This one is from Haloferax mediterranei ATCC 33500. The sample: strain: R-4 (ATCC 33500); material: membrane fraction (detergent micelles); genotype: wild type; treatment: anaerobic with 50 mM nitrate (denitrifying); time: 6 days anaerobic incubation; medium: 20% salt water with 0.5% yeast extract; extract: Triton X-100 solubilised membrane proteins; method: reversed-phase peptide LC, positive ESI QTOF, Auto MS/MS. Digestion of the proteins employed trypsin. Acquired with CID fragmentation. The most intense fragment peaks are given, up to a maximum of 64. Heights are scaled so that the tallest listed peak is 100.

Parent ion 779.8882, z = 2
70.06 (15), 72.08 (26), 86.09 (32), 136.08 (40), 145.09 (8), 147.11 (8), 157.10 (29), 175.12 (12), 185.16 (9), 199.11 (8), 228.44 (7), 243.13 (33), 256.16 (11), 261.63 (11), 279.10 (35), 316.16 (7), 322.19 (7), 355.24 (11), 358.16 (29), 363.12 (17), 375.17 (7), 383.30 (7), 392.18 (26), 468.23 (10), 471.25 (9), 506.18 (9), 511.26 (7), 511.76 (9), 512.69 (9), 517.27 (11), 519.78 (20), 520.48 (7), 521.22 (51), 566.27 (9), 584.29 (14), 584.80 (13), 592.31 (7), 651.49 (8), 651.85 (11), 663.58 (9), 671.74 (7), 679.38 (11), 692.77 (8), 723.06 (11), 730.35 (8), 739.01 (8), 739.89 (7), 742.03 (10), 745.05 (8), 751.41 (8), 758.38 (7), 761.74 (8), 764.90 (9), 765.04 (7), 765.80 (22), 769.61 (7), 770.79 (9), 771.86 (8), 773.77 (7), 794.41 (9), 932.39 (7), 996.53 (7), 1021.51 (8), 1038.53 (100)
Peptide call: YDLEPFDSVK[Carbamyl]FR
Confidence in the match: 80%
Measured neutral mass: 1557.762 Da
Assignments:
mz,ion
175.12,y1
322.19,y2
679.38,y5
794.41,y6
471.25,y7++
1038.53,y8
519.78,y8++
584.29,y9++
279.10,b2
392.18,b3
521.22,b4
1021.51,y8-NH3
511.26,y8-NH3++
243.13,LE internal
358.16,DLE internal
70.06,immonium P
72.08,immonium V
86.09,immonium L/I
136.08,immonium Y